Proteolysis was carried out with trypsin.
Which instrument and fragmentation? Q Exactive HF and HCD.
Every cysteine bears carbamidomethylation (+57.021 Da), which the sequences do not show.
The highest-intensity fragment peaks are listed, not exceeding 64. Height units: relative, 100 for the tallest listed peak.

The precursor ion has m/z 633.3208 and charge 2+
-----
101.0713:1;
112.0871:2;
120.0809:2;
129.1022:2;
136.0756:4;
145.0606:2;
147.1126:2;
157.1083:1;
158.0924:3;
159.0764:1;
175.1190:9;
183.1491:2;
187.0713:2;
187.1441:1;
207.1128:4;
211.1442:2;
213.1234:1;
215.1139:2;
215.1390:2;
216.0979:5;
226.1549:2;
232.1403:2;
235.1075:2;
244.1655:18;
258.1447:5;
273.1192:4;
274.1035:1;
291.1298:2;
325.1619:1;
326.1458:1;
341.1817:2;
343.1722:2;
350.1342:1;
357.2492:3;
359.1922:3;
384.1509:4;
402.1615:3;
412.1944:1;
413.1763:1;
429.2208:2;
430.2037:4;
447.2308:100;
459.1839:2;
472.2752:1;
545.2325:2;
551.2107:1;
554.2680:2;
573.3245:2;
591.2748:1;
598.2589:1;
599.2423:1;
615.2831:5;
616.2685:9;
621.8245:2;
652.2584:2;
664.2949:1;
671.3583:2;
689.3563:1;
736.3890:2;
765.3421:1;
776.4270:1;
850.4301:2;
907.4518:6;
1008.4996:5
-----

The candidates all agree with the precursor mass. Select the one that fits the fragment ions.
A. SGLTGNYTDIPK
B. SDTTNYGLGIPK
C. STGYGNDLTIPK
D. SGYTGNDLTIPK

Choice A (SGLTGNYTDIPK). Ion matches (b and y): 12 for A, 3 for B, 3 for C and 4 for D.

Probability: 99%
Annotated peaks: y(1)-18 (129.1022); Y immonium (136.0756); b(2) (145.0606); y(1) (147.1126); y(2)-18 (226.1549); y(2) (244.1655); b(3) (258.1447); int(TGN) (273.1192); b(4)-18 (341.1817); y(3) (357.2492); b(4) (359.1922); y(4) (472.2752); y(5) (573.3245); y(6) (736.3890); y(7) (850.4301); y(8) (907.4518); y(9) (1008.4996)